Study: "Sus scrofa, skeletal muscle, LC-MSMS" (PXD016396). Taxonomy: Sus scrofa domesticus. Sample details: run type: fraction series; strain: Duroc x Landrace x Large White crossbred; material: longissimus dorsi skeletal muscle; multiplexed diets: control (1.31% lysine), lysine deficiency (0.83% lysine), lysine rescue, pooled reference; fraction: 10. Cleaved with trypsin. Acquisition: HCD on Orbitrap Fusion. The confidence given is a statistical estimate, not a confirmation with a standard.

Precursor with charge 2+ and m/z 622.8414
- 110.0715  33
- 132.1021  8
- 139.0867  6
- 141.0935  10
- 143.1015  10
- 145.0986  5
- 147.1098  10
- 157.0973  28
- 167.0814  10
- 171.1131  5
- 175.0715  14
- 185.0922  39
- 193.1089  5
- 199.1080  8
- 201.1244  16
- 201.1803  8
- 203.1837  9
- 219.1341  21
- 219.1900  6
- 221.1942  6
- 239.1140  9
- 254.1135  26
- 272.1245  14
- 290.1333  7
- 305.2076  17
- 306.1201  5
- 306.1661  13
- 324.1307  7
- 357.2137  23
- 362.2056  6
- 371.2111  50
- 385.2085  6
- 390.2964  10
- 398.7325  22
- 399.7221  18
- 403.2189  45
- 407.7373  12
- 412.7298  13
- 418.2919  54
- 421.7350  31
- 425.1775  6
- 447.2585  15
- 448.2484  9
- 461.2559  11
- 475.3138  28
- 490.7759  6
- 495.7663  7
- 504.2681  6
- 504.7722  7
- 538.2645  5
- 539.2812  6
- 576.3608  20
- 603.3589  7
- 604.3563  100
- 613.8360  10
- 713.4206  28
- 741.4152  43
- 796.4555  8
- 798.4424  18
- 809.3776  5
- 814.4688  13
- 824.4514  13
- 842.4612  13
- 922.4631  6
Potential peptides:
1. [iTRAQ8plex]-IGEHTPSSL (prob. 99%)
Formula: C47[13C]7H89N14[15N]O18 | Mass error: -2.6 ppm | Share of listed intensity explained: 75% | Backbone bonds with an ion: 8 of 8 | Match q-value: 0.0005
Interpreted peaks: 604.3563: b3, 418.2919: b1, 371.2111: b4²⁺, 403.2189: y4, 741.4152: b4, 185.0922: PS internal, 110.0715: imm. H, 421.7350: b5²⁺, 713.4206: a4, 157.0973: PS-CO internal, 475.3138: b2, 254.1135: PSS-H2O internal, 219.1341: y2, 576.3608: a3, 201.1244: y2-H2O, 175.0715: SS internal, 272.1245: PSS internal, 814.4688: a5, 306.1661: y3, 842.4612: b5, 412.7298: b5-H2O²⁺, 824.4514: b5-H2O, 461.2559: b6-H2O²⁺, 167.0814: PS-H2O internal, 390.2964: a1, 613.8360: p-H2O²⁺, 239.1140: HT internal, 199.1080: TP internal, 132.1021: y1, 504.7722: b7-H2O²⁺, 324.1307: GEH internal, 425.1775: GEHT internal, 504.2681: y5, 385.2085: y4-H2O, 362.2056: b4-H2O²⁺, 171.1131: TP-CO internal, 809.3776: y8-H2O, 306.1201: GEH-H2O internal